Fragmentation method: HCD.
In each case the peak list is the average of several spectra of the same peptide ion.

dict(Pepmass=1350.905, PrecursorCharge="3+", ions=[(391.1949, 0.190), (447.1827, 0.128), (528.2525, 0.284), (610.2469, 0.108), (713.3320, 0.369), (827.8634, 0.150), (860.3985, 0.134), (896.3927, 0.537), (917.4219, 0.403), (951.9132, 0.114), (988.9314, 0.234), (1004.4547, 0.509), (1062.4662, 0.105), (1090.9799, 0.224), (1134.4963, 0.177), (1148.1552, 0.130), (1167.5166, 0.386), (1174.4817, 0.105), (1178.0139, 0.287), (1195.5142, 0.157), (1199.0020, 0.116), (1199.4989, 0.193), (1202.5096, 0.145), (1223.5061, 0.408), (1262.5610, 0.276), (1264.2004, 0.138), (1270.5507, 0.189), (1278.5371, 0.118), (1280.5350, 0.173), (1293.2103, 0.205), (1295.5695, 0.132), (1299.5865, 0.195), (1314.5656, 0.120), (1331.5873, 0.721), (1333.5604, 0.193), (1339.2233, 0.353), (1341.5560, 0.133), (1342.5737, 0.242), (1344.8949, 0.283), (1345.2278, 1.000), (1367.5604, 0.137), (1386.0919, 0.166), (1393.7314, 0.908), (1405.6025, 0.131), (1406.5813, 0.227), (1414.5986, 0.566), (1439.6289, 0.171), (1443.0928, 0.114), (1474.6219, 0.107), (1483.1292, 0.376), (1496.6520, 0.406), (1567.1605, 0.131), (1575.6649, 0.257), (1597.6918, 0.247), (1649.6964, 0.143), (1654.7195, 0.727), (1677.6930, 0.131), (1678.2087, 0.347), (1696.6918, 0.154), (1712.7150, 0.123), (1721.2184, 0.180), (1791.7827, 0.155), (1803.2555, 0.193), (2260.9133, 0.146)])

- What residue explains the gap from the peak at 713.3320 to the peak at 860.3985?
  Subtraction gives 147.0665, which matches the residue mass of phenylalanine (F) (147.0684).

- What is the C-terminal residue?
  Arginine (R).

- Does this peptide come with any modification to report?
  No reportable modification.

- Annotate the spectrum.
  391.1949 y3 +ESR | 528.2525 y4 +H | 713.3320 y6 +GQ | 860.3985 y7 +F | 917.4219 y8 +G | 1004.4547 y9 +S | 1167.5166 y10 +Y | 1295.5695 y11 +Q | 1439.6289 y13 +SG | 1496.6520 y14 +G | 1597.6918 y15 +T | 1654.7195 y16 +G | 827.8634 y16²⁺ | 1791.7827 y17 +H | 896.3927 y17²⁺ | 988.9314 y19²⁺ +GQ | 1062.4662 y20²⁺ +F | 1090.9799 y21²⁺ +G | 1134.4963 y22²⁺ +S | 1178.0139 y23²⁺ +S | 1270.5507 y25²⁺ +GQ | 1342.5737 y27²⁺ +GS | 1386.0919 y28²⁺ +S | 1414.5986 y29²⁺ +G | 1483.1292 y30²⁺ +H | 1575.6649 y32²⁺ +GQ | 1721.2184 y35²⁺ +SGF | 447.1827 b5 | 610.2469 b6 +Y | 1223.5061 b12 | 1280.5350 b13 +G | 1367.5604 b14 +S | 1696.6918 b18 | 1199.0020 b25²⁺ | 951.9132 y18-NH3²⁺ | 1333.5604 y27-H2O²⁺ | 1405.6025 y29-H2O²⁺ | 1474.6219 y30-NH3²⁺ | 1567.1605 y32-NH3²⁺ | 1712.7150 y35-NH3²⁺ | 1406.5813 b15-H2O | 1341.5560 b29-NH3²⁺ | 1195.5142 a12 | 1344.8949 prec-H2O³⁺ | 1345.2278 prec-NH3³⁺ | 1199.4989 b25²⁺ isotope

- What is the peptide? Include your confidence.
  SSSGQYSGFGQHGSGSGQSSGFGQHGTGSGQYSGFGQHESR (99%)